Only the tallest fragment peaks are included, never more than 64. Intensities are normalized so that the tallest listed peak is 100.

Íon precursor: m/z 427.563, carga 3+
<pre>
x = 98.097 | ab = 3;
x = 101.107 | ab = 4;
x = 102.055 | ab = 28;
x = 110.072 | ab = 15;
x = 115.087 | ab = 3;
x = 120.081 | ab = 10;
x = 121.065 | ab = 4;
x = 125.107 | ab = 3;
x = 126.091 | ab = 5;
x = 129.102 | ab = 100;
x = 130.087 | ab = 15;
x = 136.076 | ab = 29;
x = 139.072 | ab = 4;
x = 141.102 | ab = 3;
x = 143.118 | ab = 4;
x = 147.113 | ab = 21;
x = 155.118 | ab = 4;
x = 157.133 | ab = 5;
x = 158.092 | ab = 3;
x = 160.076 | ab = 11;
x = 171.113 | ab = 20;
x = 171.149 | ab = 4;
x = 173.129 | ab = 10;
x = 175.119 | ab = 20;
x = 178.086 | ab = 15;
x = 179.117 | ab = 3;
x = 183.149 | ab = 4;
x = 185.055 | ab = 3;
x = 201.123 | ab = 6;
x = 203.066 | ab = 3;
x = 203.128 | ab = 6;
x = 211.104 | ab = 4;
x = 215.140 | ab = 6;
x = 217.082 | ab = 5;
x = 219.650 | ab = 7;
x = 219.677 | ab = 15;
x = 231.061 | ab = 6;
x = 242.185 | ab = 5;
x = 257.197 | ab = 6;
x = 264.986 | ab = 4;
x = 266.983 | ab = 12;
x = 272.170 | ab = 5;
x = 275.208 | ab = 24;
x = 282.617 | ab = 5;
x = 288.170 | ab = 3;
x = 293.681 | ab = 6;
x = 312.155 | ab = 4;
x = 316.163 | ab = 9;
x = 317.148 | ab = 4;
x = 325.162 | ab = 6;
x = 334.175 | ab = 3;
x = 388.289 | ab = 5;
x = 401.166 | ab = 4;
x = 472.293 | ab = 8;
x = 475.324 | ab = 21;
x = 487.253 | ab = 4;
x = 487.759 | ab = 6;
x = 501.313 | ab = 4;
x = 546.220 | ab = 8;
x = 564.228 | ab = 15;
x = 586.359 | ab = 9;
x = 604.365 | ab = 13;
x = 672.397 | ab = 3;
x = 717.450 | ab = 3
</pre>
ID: [Acetyl]-YKDDLESIKK [probable, 90%]
PTMs: acetylation on the N-terminus
Formula: C57H93N13O20
Share of listed intensity explained: 56%
Cleavages seen: 7 of 9
Protein match: Merozoite surface protein 1 (MSP1, Q8I0U8)
Species: Plasmodium falciparum
Precursor neutral mass: 1279.667 Da
Order not shown by the fragments: Y1-K2
Matched peaks:
147.11  y1
275.21  y2
388.29  y3
475.32  y4
604.37  y5
717.45  y6
334.18  b2
564.23  b4
282.62  b4++
129.10  y1-H2O
130.09  y1-NH3
257.20  y2-H2O
586.36  y5-H2O
293.68  y5-H2O++
316.16  b2-H2O
317.15  b2-NH3
546.22  b4-H2O
178.09  a1
101.11  immonium K
102.06  immonium E
136.08  immonium Y

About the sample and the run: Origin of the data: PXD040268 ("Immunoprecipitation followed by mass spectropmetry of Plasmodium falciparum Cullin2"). Species of origin: Plasmodium falciparum 3D7. Recorded for this sample: material: asexual blood-stage parasites (saponin-isolated); extract: anti-HA immunoprecipitate. The proteins were cleaved with trypsin. The instrument in this experiment was Q Exactive HF; ions were fragmented by HCD.